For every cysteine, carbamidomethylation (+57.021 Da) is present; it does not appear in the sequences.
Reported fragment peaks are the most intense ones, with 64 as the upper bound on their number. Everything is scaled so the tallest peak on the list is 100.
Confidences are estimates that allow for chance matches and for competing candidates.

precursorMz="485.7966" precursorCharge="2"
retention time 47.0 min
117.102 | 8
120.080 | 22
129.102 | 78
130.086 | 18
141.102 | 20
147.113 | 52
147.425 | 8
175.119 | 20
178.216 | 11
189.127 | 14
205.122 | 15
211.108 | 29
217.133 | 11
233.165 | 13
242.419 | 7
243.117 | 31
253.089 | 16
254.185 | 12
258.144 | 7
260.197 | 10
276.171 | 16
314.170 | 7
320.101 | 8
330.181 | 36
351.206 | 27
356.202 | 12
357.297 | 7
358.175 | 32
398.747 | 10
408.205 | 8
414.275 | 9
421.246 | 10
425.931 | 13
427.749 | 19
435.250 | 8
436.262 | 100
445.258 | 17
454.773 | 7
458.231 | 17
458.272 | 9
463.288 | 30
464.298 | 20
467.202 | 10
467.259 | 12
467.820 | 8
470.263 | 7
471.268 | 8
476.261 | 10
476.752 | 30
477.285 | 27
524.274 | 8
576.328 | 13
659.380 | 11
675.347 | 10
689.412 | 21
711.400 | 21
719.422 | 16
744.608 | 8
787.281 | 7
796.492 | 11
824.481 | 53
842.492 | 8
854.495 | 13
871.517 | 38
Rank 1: VCRPVVLK
Confidence: likely
Fragment annotation: 129.102: y(1)-H2O; 130.086: y(1)-NH3; 147.113: y(1); 260.197: y(2); 356.202: b(6)++; 427.749: y(7)-NH3++; 436.262: y(7)++; 477.285: prec-NH3++; 711.400: b(6); 796.492: a(7); 824.481: b(7); 854.495: y(7)-NH3; 871.517: y(7)

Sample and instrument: Frag. method: HCD. These are synthetic peptides, not a digest.